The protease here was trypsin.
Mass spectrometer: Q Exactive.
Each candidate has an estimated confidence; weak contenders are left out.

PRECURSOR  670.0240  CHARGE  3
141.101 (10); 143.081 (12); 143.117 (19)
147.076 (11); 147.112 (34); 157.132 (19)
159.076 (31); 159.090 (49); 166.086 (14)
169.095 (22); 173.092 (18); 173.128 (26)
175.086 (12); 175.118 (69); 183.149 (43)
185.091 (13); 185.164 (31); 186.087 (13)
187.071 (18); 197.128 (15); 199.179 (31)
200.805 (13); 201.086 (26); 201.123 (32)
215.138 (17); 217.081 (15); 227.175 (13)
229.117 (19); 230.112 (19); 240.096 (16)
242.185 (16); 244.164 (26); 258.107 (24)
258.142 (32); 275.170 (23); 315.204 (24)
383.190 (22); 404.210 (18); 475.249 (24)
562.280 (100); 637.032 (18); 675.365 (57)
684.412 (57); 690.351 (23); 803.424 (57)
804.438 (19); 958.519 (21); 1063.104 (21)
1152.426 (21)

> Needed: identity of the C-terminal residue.
The residue is lysine (K).

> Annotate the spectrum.
y5+ (562.28); y8+ (803.42); y6+ (675.37); imm W (159.09); y1+ (147.11); y2-NH3+ (258.14); y4+ (475.25); y2+ (275.17); b5+ (690.35); internal-DPLG (383.19); internal-TGA (230.11); y3+ (404.21); b2+ (242.19)

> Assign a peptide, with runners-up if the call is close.
1. IKFWDPLGFTGALSAEQK	high

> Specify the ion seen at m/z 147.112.
m/z 147.112 is labelled y1+, which refers to the last residue (K), charge 1+.

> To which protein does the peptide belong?
Uncharacterized protein (PANT1444_LOCUS8826, A0A7S0HJ62), residues 156 to 173.

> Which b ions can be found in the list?
b2 and b5.